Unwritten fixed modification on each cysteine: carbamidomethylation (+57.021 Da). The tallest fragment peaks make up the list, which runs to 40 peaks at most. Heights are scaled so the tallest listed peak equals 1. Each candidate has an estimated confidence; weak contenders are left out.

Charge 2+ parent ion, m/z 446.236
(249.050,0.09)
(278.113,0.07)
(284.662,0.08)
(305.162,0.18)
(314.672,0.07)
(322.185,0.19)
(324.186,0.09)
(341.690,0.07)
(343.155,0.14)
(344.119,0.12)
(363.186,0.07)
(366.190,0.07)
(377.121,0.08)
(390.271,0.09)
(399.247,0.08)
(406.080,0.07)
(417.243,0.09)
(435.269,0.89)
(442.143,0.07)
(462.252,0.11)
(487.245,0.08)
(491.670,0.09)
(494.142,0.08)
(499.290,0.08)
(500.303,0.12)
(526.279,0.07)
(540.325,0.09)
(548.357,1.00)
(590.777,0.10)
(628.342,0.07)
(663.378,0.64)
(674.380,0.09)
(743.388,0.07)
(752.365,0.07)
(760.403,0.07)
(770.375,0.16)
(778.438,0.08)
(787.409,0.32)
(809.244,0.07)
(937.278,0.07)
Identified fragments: 305.162 (y2-NH3) | 322.185 (y2) | 344.119 (b3) | 435.269 (y3) | 548.357 (y4) | 663.378 (y5)
Best hit: NNDLLFR
Probability correct: 95%
Calculated mass: 890.4610 Da
Intensity explained: 49%
Neutral mass: 890.457 Da
Order taken from the database: F6-R7

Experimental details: Organism(s): Homo sapiens. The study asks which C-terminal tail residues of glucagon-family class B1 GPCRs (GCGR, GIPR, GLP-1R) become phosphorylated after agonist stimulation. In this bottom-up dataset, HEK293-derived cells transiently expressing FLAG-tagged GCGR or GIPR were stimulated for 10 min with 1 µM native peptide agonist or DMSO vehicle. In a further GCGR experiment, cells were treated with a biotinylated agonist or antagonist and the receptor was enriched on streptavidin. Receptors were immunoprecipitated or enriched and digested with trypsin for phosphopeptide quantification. Recorded for this sample: strain: FreeStyle 293-F; material: cells; treatment: glucagon (1-29); dose: 1 µM; time: 10 min. The peptides come from proteins digested with trypsin.